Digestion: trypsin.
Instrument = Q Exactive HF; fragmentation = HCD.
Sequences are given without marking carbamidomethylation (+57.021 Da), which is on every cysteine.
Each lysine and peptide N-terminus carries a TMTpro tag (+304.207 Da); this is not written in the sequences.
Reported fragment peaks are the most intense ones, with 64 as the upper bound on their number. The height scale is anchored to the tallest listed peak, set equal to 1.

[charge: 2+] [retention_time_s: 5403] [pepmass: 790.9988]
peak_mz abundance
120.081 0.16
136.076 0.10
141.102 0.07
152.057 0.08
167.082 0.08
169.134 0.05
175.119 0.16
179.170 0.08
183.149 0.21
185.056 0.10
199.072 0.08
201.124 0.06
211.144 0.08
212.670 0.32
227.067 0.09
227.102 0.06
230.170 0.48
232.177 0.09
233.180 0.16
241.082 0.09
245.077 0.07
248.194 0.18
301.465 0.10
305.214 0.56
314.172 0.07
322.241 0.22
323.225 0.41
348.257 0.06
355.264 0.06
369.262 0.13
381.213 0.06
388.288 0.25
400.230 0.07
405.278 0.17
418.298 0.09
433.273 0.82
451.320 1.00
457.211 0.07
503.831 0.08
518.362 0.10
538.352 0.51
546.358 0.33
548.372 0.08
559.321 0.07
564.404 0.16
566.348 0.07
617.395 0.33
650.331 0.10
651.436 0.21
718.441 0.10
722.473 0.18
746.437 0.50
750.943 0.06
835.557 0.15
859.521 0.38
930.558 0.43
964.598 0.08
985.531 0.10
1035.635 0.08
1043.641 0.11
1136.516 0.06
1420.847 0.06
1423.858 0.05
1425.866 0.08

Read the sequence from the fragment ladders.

The neutral mass calculated from the precursor m/z 790.9988 and charge 2+ is 1579.983 Da.

Beginning at water plus a proton (19.018), read the y ions from the C-terminus:
y1 451.320: +432.302 = K(+304.21)
y2 538.352: +87.032 = S
y3 651.436: +113.084 = L/I
y4 722.473: +71.037 = A
y5 835.557: +113.084 = L/I
y6 964.598: +129.041 = E
y7 1035.635: +71.037 = A
Difference between MH+ and the last y ion: 545.36 = a gap, perhaps L/I + Q, after taking off the terminal +304.21

Start at 1.007 (a proton) and follow the b series from the N-terminus:
b1 433.273: +432.266 = Q with the terminal +304.21
b2 546.358: +113.085 = L/I
b3 617.395: +71.037 = A
b4 746.437: +129.042 = E
b5 859.521: +113.084 = L/I
b6 930.558: +71.037 = A
b7 1043.641: +113.083 = L/I
What remains between the final b ion and the whole peptide (MH+, less water)? 519.34 = a gap, perhaps K(+304.21) + S

QLAELAISK, calculated mass 1579.979 Da, is the peptide that was matched. The ladders do not distinguish L from I.

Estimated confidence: almost certain
Matched peaks: 201.124 internal IS | 305.214 intact tag | 314.172 internal LAE | 405.278 a1+ | 433.273 b1+ | 451.320 y1+ | 518.362 a2+ | 538.352 y2+ | 546.358 b2+ | 566.348 y8-NH3++ | 617.395 b3+ | 651.436 y3+ | 718.441 a4+ | 722.473 y4+ | 746.437 b4+ | 835.557 y5+ | 859.521 b5+ | 930.558 b6+ | 964.598 y6+ | 1035.635 y7+ | 1043.641 b7+